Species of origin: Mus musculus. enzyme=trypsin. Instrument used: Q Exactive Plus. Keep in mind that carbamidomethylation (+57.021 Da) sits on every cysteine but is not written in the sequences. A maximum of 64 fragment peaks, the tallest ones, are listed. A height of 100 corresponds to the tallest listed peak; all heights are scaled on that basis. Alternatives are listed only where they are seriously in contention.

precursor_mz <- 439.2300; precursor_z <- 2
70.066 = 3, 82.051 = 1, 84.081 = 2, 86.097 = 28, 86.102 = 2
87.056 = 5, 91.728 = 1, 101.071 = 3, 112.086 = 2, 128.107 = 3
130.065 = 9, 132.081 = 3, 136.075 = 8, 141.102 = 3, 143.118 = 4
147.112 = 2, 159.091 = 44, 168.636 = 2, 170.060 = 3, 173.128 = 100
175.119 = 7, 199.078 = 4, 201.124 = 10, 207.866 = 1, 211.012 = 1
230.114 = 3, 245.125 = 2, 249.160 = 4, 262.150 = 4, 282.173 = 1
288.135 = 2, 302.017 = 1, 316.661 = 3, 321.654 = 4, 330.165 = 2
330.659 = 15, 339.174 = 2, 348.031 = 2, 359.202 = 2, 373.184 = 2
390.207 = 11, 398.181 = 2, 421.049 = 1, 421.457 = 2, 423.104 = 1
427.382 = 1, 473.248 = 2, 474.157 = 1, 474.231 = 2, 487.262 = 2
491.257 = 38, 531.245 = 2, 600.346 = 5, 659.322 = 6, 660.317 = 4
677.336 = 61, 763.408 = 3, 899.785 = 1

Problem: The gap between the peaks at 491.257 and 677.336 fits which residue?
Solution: The gap amounts to 186.079; the matching residue is tryptophan (W) at residue mass 186.079.

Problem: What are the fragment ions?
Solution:
- 175.119: y1+ +R
- 262.150: y2+ +S
- 390.207: y3+ +Q
- 491.257: y4+ +T
- 677.336: y5+ +W
- 339.174: y5++
- 201.124: b2+ +SL
- 245.125: y2-NH3+
- 373.184: y3-NH3+
- 473.248: y4-H2O+
- 474.231: y4-NH3+
- 659.322: y5-H2O+
- 660.317: y5-NH3+
- 330.165: y5-H2O++
- 330.659: y5-NH3++
- 173.128: a2+
- 230.114: int. TQ
- 288.135: int. WT
- 86.097: imm. L/I
- 101.071: imm. Q
- 112.086: imm. R-NH3
- 159.091: imm. W

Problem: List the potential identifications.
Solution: SLWTQSR [0.99]

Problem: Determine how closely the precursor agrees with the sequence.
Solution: Theoretical m/z = 439.2300, thus error = +0.1 ppm.

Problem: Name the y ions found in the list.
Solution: y1, y2, y3, y4 and y5.